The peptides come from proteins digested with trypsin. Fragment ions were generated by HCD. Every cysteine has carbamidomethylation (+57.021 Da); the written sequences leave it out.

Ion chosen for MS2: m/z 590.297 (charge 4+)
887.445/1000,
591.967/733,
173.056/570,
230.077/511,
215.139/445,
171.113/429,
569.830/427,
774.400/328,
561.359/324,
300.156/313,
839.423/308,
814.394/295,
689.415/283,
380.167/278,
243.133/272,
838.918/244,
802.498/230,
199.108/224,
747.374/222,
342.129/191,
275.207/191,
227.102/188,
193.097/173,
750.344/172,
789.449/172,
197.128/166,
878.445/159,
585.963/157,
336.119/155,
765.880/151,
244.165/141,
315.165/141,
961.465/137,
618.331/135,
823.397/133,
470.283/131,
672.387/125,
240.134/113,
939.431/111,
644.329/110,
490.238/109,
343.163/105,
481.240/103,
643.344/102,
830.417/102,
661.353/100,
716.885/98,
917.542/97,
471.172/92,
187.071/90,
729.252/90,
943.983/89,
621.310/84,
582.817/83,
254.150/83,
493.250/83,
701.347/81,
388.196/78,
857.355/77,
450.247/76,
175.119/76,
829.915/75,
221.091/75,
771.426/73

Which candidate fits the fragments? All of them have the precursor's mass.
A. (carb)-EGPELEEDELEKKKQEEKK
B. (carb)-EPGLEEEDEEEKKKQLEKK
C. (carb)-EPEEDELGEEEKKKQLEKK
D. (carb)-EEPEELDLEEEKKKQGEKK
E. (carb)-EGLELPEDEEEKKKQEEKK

(carb)-EGLELPEDEEEKKKQEEKK, option E.

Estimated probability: 0.99
Interpreted peaks: 171.113 internal GL, 173.056 b1, 199.108 internal PE-CO, 215.139 internal LE-CO, 227.102 internal PE, 230.077 b2, 243.133 internal LE, 275.207 y2, 300.156 internal GLE, 315.165 a3, 342.129 internal PED, 343.163 b3, 471.172 internal PEDE, 591.967 y14³⁺, 643.344 y5-H2O, 644.329 y5-NH3, 661.353 y5, 716.885 y11²⁺, 729.252 internal PEDEEE, 765.880 y12-NH3²⁺, 774.400 y12²⁺, 789.449 y6, 829.915 y13-H2O²⁺, 830.417 y13-H2O²⁺ iso1, 838.918 y13²⁺, 839.423 y13²⁺ iso1, 878.445 y14-H2O²⁺, 887.445 y14²⁺, 917.542 y7, 943.983 y15²⁺